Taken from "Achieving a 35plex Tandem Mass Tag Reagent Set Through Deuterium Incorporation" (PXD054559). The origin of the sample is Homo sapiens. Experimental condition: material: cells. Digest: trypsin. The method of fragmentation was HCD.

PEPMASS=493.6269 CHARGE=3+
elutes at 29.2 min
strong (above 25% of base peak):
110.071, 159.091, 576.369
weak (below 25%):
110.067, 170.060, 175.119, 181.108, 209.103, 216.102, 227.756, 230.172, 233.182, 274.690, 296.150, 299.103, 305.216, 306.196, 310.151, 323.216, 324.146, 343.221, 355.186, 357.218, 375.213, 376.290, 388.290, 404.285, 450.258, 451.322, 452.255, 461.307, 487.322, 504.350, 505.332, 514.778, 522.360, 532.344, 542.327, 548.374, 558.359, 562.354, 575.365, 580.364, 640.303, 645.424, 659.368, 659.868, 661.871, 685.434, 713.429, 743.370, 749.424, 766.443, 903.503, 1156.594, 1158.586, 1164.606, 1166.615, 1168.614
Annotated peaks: [(451.322, "y1 +K(tmtpro)"), (580.364, "y2 +E"), (766.443, "y3 +W"), (903.503, "y4 +H"), (452.255, "y4^2+"), (404.285, "b1 +(tmtpro)-V"), (505.332, "b2 +T"), (576.369, "b3 +A"), (713.429, "b4 +H"), (357.218, "b4^2+"), (450.258, "b5^2+ +W"), (514.778, "b6^2+ +E"), (562.354, "y2-H2O"), (749.424, "y3-NH3"), (375.213, "y3-NH3^2+"), (487.322, "b2-H2O"), (558.359, "b3-H2O"), (376.290, "a1"), (548.374, "a3"), (685.434, "a4"), (181.108, "int(AH-CO)"), (209.103, "int(AH)"), (296.150, "int(HW-CO)"), (310.151, "int(TAH)"), (324.146, "int(HW)"), (110.071, "immonium H"), (159.091, "immonium W"), (305.216, "cleaved tag")]
Likeliest peptide: (tmtpro)-VTAHWEK(tmtpro), 99%
Precursor error: +3.4 ppm
Backbone bonds with an ion: 6 of 6
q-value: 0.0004
Protein match: Leucine-rich repeat and WD repeat-containing protein 1 (LRWD1, Q9UFC0)
Position in protein: 145-151
Neutral mass: 1477.859 Da
Stretches of unproven order: none